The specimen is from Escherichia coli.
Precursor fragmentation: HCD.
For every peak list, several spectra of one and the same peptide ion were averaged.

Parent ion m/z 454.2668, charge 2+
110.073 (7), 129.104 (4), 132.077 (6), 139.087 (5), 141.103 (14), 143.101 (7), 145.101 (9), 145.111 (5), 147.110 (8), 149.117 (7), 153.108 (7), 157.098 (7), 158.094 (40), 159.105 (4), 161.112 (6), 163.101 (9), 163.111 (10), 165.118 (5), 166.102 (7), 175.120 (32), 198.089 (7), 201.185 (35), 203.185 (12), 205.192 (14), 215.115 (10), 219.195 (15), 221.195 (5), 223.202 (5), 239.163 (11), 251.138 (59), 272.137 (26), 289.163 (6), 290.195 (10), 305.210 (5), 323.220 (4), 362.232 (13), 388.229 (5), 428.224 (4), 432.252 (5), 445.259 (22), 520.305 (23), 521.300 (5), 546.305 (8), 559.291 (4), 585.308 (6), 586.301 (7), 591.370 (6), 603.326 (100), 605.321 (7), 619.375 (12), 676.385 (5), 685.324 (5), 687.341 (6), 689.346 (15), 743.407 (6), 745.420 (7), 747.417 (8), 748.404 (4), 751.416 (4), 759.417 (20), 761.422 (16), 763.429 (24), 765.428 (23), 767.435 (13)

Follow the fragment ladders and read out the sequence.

Precursor m/z 454.2668 at 2+ works out to 906.519 Da neutral mass.

y ladder, starting at 19.018 for water plus a proton, read from the C-terminus:
y1 175.120: +156.102 = R
y? 289.163: +114.043 = possibly N, or G + G
y? 388.229: +99.066 = V
y? 445.259: +57.030 = G
y? 546.305: +101.046 = T
MH+ - last y ion: 361.22 = G with the terminal +304.21

Reading from the N-terminal end, the b series starts at a proton (1.007):
b1 362.232: +361.225 = G with the terminal +304.21
b3 520.305: +158.073 = possibly A + S, or G + T
b4 619.375: +99.070 = V
b5 676.385: +57.010 = G
MH+ - H2O - last b ion: 213.13 = possibly G + R, or N + V

Between the cleavages of b 676.385 and y 175.120, by the precursor mass: 57.03 = G

The sequence assigned to this spectrum is [+304.2054]-GTGVGGR, and its computed mass is 906.519 Da.

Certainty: very strong, 99%
Fragment ions:
158.09 y1-NH3
175.12 y1
272.14 y3-NH3
520.31 b3
445.26 y5
362.23 b1
619.38 b4
215.12 y2-NH3
546.31 y6
591.37 a4
289.16 y3
521.30 b3 isotope
676.39 b5
305.21 intact tag
388.23 y4
428.22 y5-NH3